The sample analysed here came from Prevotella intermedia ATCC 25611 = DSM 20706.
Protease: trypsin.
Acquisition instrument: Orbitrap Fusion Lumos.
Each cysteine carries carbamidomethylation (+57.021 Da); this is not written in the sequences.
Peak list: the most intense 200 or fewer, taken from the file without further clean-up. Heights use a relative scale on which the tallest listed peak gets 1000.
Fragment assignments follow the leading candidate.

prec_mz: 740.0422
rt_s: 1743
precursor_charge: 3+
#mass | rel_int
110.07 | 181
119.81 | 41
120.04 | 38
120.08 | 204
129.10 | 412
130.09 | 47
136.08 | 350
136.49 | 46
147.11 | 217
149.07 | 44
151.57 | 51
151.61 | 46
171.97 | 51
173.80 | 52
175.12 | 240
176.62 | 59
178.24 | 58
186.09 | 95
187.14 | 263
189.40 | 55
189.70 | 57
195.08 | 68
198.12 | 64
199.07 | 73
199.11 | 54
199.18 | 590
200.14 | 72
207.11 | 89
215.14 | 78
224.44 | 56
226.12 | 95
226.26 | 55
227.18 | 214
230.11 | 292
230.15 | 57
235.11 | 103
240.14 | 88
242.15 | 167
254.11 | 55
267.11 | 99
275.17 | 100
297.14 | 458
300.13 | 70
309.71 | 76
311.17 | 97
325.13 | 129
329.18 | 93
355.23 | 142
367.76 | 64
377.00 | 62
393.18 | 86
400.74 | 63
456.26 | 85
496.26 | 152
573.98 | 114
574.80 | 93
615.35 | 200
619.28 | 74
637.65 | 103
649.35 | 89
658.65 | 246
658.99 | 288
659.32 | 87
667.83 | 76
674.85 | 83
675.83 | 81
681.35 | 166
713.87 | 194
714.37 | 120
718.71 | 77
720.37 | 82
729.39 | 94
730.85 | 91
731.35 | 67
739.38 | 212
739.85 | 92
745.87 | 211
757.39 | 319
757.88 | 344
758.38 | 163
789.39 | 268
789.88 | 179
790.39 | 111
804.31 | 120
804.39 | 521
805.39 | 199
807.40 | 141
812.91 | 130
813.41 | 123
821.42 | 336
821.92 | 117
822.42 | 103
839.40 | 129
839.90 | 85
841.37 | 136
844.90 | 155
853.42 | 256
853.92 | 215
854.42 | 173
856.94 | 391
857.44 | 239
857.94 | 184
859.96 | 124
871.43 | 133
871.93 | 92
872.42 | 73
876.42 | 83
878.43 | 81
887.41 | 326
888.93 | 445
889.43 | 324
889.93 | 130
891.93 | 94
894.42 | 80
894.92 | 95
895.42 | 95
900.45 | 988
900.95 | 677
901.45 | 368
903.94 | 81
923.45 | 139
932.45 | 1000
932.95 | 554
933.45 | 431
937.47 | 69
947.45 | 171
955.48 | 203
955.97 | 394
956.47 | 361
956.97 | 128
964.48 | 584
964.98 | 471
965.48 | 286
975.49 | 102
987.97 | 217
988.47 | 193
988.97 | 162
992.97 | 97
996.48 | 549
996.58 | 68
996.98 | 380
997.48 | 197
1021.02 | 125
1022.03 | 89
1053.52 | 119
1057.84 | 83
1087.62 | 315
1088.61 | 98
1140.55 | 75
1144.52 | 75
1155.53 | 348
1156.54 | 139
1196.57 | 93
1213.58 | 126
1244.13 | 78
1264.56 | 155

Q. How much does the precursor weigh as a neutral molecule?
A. Subtract 1.00728 from the m/z and multiply the result by 3: 2217.105 Da.

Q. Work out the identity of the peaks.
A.
ion	m/z
y17 2+	932.45
y17-CH4SO 2+	900.45
y17-CH4SO 2+ isotope	900.95
a2	199.18
y18-CH4SO 2+	964.48
y17 2+ isotope	932.95
y18 2+	996.48
y18-CH4SO 2+ isotope	964.98
y16 2+	888.93
y17 2+ 2nd isotope	933.45
y16-CH4SO 2+	856.94
y18 2+ isotope	996.98
y17-CH4SO 2+ 2nd isotope	901.45
y14-CH4SO 2+ isotope	757.88
y15-CH4SO 2+	821.42
y16 2+ isotope	889.43
y14-CH4SO 2+	757.39
y18-CH4SO 2+ 2nd isotope	965.48
y14 2+	789.39
y15 2+	853.42
y1	175.12
y16-CH4SO 2+ isotope	857.44
y18-NH3 2+	987.97
y15 2+ isotope	853.92
b2	227.18
y13 2+	745.87
y18 2+ 2nd isotope	997.48
y13-CH4SO 2+	713.87
y18-NH3 2+ isotope	988.47
y16-CH4SO 2+ 2nd isotope	857.94
y14 2+ isotope	789.88
y15 2+ 2nd isotope	854.42
y12 2+	681.35
y14-CH4SO 2+ 2nd isotope	758.38
y18-NH3 2+ 2nd isotope	988.97
y15-NH3 2+	844.90
y8 2+	496.26
b3	355.23
y17-H2O 2+	923.45
y16 2+ 2nd isotope	889.93
y13-CH4SO 2+ isotope	714.37
y15-CH4SO 2+ isotope	821.92
y14 2+ 2nd isotope	790.39
y15-CH4SO 2+ 2nd isotope	822.42
int LQS-H2O	311.17
int LQS	329.18
y12-CH4SO 2+	649.35
y4-CH4SO	456.26
y6	720.37
prec-CH4SO 3+	718.71

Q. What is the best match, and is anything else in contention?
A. ILQSAQSEGVVDRDVTPTM[+15.9949]R
Conf.: confident, 99%
Runners-up: none

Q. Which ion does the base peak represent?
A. mz=932.45; ion=y17 2+; description=the last 17 residues (SAQSEGVVDRDVTPTMR), charge 2+

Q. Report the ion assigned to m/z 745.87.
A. Assignment for m/z 745.87: y13 2+, i.e. the last 13 residues (EGVVDRDVTPTMR), charge 2+.

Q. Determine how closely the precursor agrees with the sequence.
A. Using the theoretical m/z of 740.0426, one obtains an error of -0.5 ppm.

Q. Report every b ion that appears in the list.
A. b2 and b3.